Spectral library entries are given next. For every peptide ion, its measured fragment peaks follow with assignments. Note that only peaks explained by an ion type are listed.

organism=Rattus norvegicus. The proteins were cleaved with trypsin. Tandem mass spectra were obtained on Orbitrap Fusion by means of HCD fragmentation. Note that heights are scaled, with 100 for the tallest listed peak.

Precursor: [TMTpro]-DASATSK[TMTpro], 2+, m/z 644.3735
305.214 = 60 tag ion,
420.241 = 100 b1,
451.320 = 86 y1,
491.279 = 28 b2,
521.327 = 36 y2-NH3,
538.352 = 64 y2,
578.310 = 26 b3,
639.400 = 42 y3,
649.347 = 67 b4,
750.396 = 51 b5,
797.468 = 43 y5,
868.505 = 53 y6
Chance of being right: 99%

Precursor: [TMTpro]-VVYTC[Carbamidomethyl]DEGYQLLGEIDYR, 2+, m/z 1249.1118
136.076 = 7 Imm-Y,
158.092 = 5 y1-NH3,
175.119 = 15 y1,
305.214 = 33 tag ion,
321.156 = 9 y2-NH3,
338.182 = 100 y2,
376.288 = 30 a1,
404.283 = 58 b1,
453.209 = 5 y3,
475.356 = 5 a2,
503.351 = 25 b2,
566.292 = 5 y4,
638.419 = 4 a3,
666.414 = 12 b3,
752.357 = 9 y6,
1042.517 = 6 b6,
1326.665 = 5 y11,
1327.668 = 6 y11 isotope,
1438.683 = 4 y12-NH3
Chance of being right: 99%

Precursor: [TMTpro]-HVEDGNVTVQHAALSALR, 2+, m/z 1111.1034
158.092 = 3 y1-NH3,
175.119 = 27 y1,
305.214 = 23 tag ion,
359.240 = 8 y3,
414.278 = 44 a1,
442.273 = 100 b1,
446.272 = 12 y4,
513.347 = 12 a2,
541.341 = 31 b2,
559.356 = 10 y5,
619.328 = 4 b9-H2O 2+,
630.393 = 15 y6,
670.384 = 21 b3,
701.430 = 15 y7,
760.892 = 4 b11 2+,
785.411 = 43 b4,
796.410 = 10 b12 2+,
821.465 = 3 y8-NH3,
831.929 = 13 b13 2+,
838.489 = 18 y8,
842.433 = 4 b5,
888.470 = 5 b14 2+,
922.984 = 5 b15-H2O 2+,
948.535 = 3 y9-H2O,
949.523 = 4 y9-NH3,
956.475 = 16 b6,
959.000 = 4 b16-NH3 2+,
966.547 = 19 y9,
1027.550 = 5 a7,
1055.544 = 9 b7,
1065.617 = 9 y10,
1102.100 = 11 prec-H2O 2+,
1156.591 = 7 b8,
1166.662 = 21 y11,
1237.654 = 4 b9-H2O,
1265.734 = 9 y12,
1383.721 = 8 b10,
1418.777 = 5 y14-H2O,
1419.772 = 7 y14-NH3,
1436.796 = 57 y14,
1551.822 = 9 y15,
1662.865 = 4 b13,
1680.864 = 15 y16,
1779.933 = 12 y17
Chance of being right: 99%

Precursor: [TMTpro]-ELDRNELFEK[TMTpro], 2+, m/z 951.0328
305.214 = 55 tag ion,
434.257 = 32 b1,
451.320 = 100 y1,
580.363 = 15 y2,
620.354 = 45 y7 2+,
662.368 = 16 b3,
727.431 = 15 y3,
734.410 = 17 y9 2+,
818.469 = 19 b4,
840.514 = 17 y4,
932.510 = 11 b5,
942.028 = 23 prec-H2O 2+,
942.522 = 40 prec-NH3 2+,
1033.555 = 11 a6,
1044.525 = 11 b6-NH3,
1061.551 = 18 b6,
1157.611 = 9 b7-NH3,
1239.698 = 14 y7,
1422.756 = 10 a9,
1450.748 = 31 b9
Chance of being right: 99%